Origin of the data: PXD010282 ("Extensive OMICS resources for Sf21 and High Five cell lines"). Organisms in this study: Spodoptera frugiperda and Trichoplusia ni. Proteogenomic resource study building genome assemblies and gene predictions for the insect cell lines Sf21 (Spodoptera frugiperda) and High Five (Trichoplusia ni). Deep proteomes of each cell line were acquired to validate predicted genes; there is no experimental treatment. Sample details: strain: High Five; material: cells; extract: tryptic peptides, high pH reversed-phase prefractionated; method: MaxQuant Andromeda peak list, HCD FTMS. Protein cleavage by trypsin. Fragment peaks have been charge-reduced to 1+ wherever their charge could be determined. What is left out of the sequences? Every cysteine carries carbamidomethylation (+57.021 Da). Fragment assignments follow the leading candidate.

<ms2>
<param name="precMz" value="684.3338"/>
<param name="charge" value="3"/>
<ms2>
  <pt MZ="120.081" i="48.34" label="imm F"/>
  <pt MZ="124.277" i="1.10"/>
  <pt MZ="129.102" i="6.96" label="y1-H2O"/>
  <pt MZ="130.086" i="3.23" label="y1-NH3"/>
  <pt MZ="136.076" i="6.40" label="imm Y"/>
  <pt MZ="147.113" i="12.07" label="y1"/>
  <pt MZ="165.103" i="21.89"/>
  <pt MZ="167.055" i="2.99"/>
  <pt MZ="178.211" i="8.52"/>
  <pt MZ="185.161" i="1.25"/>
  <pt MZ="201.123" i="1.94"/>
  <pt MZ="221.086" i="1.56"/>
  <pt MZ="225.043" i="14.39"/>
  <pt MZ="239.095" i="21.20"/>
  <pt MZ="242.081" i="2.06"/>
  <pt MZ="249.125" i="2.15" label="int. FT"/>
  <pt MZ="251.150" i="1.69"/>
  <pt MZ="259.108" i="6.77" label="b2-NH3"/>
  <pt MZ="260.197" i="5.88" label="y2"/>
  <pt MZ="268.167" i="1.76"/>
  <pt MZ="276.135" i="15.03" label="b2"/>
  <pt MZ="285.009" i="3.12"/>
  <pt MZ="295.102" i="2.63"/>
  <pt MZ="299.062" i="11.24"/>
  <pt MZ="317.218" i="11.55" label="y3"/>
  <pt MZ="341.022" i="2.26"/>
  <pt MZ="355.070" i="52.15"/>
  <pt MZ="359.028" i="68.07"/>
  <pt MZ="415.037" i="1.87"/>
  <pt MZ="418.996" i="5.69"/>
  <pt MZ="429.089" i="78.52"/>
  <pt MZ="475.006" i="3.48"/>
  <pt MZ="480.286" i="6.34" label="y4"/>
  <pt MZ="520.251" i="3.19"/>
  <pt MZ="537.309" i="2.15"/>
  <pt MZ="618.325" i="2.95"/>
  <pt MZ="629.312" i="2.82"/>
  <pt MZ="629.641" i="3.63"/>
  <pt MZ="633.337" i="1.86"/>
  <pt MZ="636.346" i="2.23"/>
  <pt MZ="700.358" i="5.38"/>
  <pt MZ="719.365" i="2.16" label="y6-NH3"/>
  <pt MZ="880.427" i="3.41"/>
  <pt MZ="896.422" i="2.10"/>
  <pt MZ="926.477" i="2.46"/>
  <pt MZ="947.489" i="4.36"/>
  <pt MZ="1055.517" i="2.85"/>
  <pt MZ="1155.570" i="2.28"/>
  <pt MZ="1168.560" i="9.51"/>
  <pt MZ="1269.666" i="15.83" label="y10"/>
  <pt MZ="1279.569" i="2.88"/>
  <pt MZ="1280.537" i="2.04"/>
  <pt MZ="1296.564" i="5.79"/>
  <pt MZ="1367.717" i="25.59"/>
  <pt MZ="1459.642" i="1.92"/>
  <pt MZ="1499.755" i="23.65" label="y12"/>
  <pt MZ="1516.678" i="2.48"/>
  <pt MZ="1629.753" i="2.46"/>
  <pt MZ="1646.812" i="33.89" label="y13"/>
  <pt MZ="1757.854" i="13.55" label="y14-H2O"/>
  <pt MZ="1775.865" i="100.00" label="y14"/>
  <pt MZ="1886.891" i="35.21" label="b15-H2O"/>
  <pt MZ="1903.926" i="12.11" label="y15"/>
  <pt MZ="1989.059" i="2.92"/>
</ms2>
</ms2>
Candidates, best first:
1. FQEFTEYRDVQQYGLK: 99%
Formula: C94H135N23O29 | Precursor error: -0.0 ppm | Cleavages seen: 9 of 15 | Protein: Nucleolar complex protein 4 homolog B (LOC113494624, A0A7E5VKM4) | Residues: 165-180 | Observed mass: 2049.980 Da | Residues the ladder does not order: T5-E6, Y7-Q12